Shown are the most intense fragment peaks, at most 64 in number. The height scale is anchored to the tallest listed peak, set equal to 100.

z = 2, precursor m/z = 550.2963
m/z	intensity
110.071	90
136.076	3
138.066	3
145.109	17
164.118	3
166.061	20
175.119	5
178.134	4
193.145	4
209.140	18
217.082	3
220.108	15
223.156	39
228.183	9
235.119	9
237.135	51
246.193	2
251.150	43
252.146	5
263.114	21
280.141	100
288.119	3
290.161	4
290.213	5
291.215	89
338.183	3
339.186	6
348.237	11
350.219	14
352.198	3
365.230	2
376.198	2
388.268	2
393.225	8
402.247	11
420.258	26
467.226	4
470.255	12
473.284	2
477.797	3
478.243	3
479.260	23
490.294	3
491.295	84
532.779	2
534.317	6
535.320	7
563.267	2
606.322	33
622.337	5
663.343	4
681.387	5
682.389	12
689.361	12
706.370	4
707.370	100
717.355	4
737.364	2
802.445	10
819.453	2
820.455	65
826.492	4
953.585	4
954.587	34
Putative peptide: [iTRAQ4plex]-YSVDAEK[iTRAQ4plex] - 0.95
Elemental formula: C43[13C]6H78N10[15N]2O16
Intensity explained: 24%
Bonds covered: 4 of 6
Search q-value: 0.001
Protein match: Cohesin subunit SA-2 (Stag2, O35638)
Location: 578-584
Protein's organism: Mus musculus
Fragment assignments: y1 (291.215), y2 (420.258), y3 (491.295), y4 (606.322), y2-18 (402.247), y3-18 (473.284), Imm-Y (136.076), intact tag (145.109)

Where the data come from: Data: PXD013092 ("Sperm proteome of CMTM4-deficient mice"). Species: Mus musculus. Conditions of this sample: material: sperm; itraq mix: Cmtm4 knockout and wild type. Enzymatic digestion was performed using trypsin. The instrument in this experiment was Q Exactive.